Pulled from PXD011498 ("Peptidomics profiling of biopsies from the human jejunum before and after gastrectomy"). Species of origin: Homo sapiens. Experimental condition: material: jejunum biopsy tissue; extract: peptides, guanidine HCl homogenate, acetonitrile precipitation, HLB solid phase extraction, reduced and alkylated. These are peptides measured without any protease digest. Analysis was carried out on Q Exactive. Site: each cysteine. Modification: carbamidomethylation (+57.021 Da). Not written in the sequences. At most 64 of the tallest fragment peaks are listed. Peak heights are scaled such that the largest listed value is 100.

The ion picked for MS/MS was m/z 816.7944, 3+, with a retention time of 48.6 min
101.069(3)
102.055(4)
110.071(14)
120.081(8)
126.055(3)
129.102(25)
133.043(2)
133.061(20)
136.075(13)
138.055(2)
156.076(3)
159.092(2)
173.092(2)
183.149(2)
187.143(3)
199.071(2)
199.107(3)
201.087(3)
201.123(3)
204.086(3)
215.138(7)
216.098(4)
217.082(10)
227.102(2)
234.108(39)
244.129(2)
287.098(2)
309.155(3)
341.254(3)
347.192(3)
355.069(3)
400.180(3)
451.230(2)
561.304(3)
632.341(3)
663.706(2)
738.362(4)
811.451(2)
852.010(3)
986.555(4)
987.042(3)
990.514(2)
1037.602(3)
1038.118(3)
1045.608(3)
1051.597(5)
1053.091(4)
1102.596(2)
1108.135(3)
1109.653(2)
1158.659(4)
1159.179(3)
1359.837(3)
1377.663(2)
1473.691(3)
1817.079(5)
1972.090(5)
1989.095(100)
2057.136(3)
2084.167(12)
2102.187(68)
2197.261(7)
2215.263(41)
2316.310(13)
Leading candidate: KLVTTFKNIKSVTELNGDIITN
Est. probability: 0.90
Elemental formula: C109H186N28O35 | Intensity explained: 70% | Backbone bonds with an ion: 7 of 21 | From protein: Fatty acid-binding protein, liver (FABP1, P07148) | Protein positions: 90-111 | Protein's organism: Homo sapiens | Observed mass: 2447.361 Da
Explained peaks:
101.069(3) (?)
102.055(4) (immonium E)
110.071(14) (?)
120.081(8) (immonium F)
126.055(3) (?)
129.102(25) (?)
133.043(2) (?)
133.061(20) (y1)
136.075(13) (?)
138.055(2) (?)
156.076(3) (?)
159.092(2) (?)
173.092(2) (?)
183.149(2) (?)
187.143(3) (int. IT-CO)
199.071(2) (?)
199.107(3) (?)
201.087(3) (?)
201.123(3) (int. VT)
204.086(3) (?)
215.138(7) (int. IT)
216.098(4) (y2-H2O)
217.082(10) (y2-NH3)
227.102(2) (?)
234.108(39) (y2)
244.129(2) (?)
287.098(2) (int. NGD)
309.155(3) (?)
341.254(3) (b3)
347.192(3) (y3)
355.069(3) (?)
400.180(3) (int. LNGD)
451.230(2) (?)
561.304(3) (?)
632.341(3) (?)
663.706(2) (?)
738.362(4) (?)
811.451(2) (?)
852.010(3) (b15++)
986.555(4) (?)
987.042(3) (?)
990.514(2) (?)
1037.602(3) (?)
1038.118(3) (?)
1045.608(3) (?)
1051.597(5) (b19++)
1053.091(4) (?)
1102.596(2) (?)
1108.135(3) (b20++)
1109.653(2) (?)
1158.659(4) (b21++)
1159.179(3) (?)
1359.837(3) (b12)
1377.663(2) (?)
1473.691(3) (?)
1817.079(5) (?)
1972.090(5) (?)
1989.095(100) (b18)
2057.136(3) (?)
2084.167(12) (b19-H2O)
2102.187(68) (b19)
2197.261(7) (b20-H2O)
2215.263(41) (b20)
2316.310(13) (b21)